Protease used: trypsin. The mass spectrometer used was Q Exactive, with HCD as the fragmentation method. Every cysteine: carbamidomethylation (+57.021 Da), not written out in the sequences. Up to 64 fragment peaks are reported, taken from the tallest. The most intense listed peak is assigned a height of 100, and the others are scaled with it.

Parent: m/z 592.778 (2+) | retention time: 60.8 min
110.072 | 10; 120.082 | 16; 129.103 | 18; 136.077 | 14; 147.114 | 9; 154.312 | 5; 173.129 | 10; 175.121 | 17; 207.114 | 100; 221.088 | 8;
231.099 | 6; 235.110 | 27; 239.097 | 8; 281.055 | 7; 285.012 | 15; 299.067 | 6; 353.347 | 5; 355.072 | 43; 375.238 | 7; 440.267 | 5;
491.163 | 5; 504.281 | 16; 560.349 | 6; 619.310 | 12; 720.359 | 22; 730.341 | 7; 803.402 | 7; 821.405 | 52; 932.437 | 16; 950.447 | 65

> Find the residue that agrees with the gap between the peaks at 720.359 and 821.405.
Peak-to-peak difference 101.046; matches threonine (T), residue mass 101.048.

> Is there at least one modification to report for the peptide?
No, there is none to report.

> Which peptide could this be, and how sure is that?
SFETTDESLR
Confidence: 99%
Other candidates: none close

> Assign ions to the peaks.
120.08	F immonium
175.12	y1
207.11	a2
231.10	internal-ET
235.11	b2
375.24	y3
504.28	y4
619.31	y5
720.36	y6
803.40	y7-H2O
821.41	y7
932.44	y8-H2O
950.45	y8

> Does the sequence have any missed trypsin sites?
Missed cleavages: none.

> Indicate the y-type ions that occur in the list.
y1, y3, y4, y5, y6, y7 and y8.